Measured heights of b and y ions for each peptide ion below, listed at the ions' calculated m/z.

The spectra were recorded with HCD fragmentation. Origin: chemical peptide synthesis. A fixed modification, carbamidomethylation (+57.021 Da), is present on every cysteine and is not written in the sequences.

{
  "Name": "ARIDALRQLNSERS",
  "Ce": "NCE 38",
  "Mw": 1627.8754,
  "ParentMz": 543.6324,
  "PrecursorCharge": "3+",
  "msms": [[106.050,41,"y1"],[262.151,25,"y2"],[341.230,10,"b3"],[391.194,14,"y3"],[398.743,29,"b7^2+"],[456.257,84,"b4"],[462.772,15,"b8^2+"],[478.226,27,"y4"],[519.314,15,"b9^2+"],[527.294,46,"b5"],[576.336,24,"b10^2+"],[587.320,100,"y10^2+"],[592.269,42,"y5"],[619.852,17,"b11^2+"],[640.378,28,"b6"],[644.834,40,"y11^2+"],[684.373,55,"b12^2+"],[701.376,43,"y12^2+"],[705.353,23,"y6"],[833.411,26,"y7"],[989.512,16,"y8"]]
}

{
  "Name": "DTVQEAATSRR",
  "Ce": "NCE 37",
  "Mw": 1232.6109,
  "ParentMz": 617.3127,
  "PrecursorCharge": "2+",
  "msms": [[175.119,55,"y1"],[217.082,45,"b2"],[295.672,3,"y5^2+"],[316.150,10,"b3"],[331.191,29,"y6^2+"],[395.712,6,"y7^2+"],[418.252,4,"y3"],[444.209,7,"b4"],[459.741,29,"y8^2+"],[509.275,26,"y9^2+"],[519.300,7,"y4"],[559.799,100,"y10^2+"],[590.337,11,"y5"],[661.374,18,"y6"],[790.417,11,"y7"],[918.475,11,"y8"],[1017.544,2,"y9"],[1059.506,5,"b10"]]
}

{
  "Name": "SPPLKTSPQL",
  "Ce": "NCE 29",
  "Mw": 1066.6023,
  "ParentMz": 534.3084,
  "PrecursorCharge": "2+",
  "msms": [[132.102,4,"y1"],[185.092,39,"b2"],[260.160,1,"y2"],[282.145,4,"b3"],[357.213,9,"y3"],[395.229,2,"b4"],[404.732,2,"b8^2+"],[442.266,12,"y8^2+"],[444.245,3,"y4"],[468.761,6,"b9^2+"],[490.792,26,"y9^2+"],[523.324,1,"b5"],[545.293,1,"y5"],[624.372,3,"b6"],[673.388,7,"y6"],[711.404,5,"b7"],[786.472,6,"y7"],[808.456,1,"b8"],[883.525,100,"y8"],[936.515,5,"b9"]]
}

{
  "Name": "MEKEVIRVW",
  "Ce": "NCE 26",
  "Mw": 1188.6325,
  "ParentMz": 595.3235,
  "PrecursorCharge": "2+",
  "msms": [[205.097,12,"y1"],[261.090,19,"b2"],[304.166,4,"y2"],[389.185,10,"b3"],[443.744,8,"b7^2+"],[460.267,18,"y3"],[465.282,100,"y7^2+"],[493.279,24,"b8^2+"],[518.228,23,"b4"],[529.803,18,"y8^2+"],[573.351,32,"y4"],[617.296,13,"b5"],[672.419,44,"y5"],[730.380,7,"b6"],[801.462,70,"y6"],[886.482,5,"b7"],[929.557,35,"y7"],[985.550,6,"b8"],[1058.599,9,"y8"]]
}

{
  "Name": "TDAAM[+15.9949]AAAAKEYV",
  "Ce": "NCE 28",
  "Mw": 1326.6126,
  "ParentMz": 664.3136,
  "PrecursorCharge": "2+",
  "msms": [[118.086,24,"y1"],[217.082,69,"b2"],[281.150,67,"y2"],[288.119,100,"b3"],[359.156,50,"b4"],[410.192,7,"y3"],[459.721,7,"b10^2+"],[485.239,16,"y9^2+"],[506.192,36,"b5"],[520.758,11,"y10^2+"],[524.242,56,"b11^2+"],[538.287,48,"y4"],[556.276,7,"y11^2+"],[577.229,31,"b6"],[605.774,19,"b12^2+"],[609.324,49,"y5"],[648.266,24,"b7"],[680.361,61,"y6"],[719.303,22,"b8"],[751.398,69,"y7"],[790.340,21,"b9"],[822.436,80,"y8"],[918.435,7,"b10"],[969.471,54,"y9"],[1040.508,23,"y10"],[1047.478,76,"b11"],[1111.545,15,"y11"],[1210.541,13,"b12"],[1226.572,2,"y12"]]
}